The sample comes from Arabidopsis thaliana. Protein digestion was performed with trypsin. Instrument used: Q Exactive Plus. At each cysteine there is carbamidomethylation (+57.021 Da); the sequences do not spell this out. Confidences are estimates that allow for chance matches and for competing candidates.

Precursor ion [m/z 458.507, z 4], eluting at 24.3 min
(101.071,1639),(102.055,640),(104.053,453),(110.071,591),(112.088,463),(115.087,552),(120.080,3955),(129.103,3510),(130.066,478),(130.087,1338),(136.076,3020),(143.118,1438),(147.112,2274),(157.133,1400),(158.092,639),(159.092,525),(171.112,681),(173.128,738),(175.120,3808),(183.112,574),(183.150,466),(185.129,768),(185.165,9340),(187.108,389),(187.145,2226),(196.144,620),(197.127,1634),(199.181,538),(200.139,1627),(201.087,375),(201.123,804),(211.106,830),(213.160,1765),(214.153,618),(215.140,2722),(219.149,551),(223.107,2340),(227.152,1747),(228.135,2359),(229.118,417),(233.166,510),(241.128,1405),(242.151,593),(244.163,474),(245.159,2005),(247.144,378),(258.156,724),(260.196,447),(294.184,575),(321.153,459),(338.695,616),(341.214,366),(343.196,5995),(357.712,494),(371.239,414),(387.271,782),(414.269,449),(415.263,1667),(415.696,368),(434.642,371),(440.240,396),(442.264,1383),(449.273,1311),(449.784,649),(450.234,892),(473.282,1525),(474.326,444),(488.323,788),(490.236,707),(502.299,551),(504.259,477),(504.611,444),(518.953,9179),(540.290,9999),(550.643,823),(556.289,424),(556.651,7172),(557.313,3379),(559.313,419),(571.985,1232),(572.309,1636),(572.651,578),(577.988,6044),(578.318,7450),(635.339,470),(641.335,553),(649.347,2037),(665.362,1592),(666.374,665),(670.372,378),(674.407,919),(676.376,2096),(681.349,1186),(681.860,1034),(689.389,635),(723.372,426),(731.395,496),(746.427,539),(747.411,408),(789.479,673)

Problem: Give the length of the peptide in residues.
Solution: Its length is 15 residues.

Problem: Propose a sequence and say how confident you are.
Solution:
1) VLTRPM[+15.9949]GDRLPQIYR	99%

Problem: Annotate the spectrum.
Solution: y_1 175.12; y_5 676.38; y_5^2+ 338.70; y_7^2+ 473.28; y_9^2+ 559.31; y_11^2+ 681.35; y_13^3+ 540.29; y_14^3+ 577.99; b_2 213.16; b_10^2+ 578.32; b_13^2+ 747.41; y_1-17 158.09; y_2-17 321.15; b_12-18^2+ 681.86; a_2 185.17; internal LTR 371.24; Imm-Q 101.07; Imm-M 104.05; Imm-R-17 112.09; Imm-Y 136.08

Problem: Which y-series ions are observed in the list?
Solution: y1, y5, y7, y9, y11, y13 and y14.

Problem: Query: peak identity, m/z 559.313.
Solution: The signal at m/z 559.313 corresponds to y_9^2+, namely the last 9 residues (GDRLPQIYR), charge 2+.